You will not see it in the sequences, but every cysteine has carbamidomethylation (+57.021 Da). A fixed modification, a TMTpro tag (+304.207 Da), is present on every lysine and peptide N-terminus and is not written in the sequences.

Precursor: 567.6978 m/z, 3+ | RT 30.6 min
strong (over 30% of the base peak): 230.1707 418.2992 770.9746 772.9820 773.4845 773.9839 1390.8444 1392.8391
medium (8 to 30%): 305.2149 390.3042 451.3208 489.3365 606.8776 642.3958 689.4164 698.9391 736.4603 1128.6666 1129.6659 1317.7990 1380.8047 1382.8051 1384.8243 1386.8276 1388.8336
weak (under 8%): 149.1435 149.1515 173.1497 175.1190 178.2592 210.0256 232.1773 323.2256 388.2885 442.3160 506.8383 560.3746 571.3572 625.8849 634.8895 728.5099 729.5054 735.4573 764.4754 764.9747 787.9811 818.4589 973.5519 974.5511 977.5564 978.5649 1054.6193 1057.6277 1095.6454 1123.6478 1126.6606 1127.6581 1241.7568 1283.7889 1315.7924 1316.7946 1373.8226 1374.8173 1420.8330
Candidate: IAAEEKK, 99%
Error: +3.6 ppm; Share of listed intensity explained: 20%; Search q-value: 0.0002; From protein: ATP synthase F(0) complex subunit e, mitochondrial (Atp5me, Q06185); Position in protein: 43-49; Precursor neutral mass: 1700.072 Da; Residues whose order the peaks leave open: none
Matched peaks:
y1+: 451.3208
y2++: 442.3160
y3++: 506.8383
y4++: 571.3572
y5++: 606.8776
y6+: 1283.7889
y6++: 642.3958
b1+: 418.2992
b2+: 489.3365
b3+: 560.3746
b4+: 689.4164
b5+: 818.4589
b6++: 625.8849
a1+: 390.3042
tag ion: 305.2149

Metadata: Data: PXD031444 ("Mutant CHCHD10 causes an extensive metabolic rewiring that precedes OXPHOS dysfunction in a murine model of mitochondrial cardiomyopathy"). Organism of origin: Mus musculus. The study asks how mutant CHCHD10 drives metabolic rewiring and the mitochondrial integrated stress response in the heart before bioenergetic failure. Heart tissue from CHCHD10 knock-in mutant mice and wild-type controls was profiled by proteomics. Conditions of this sample: material: heart. Digestion: trypsin. Fragmentation by HCD; spectra measured on Orbitrap Fusion Lumos.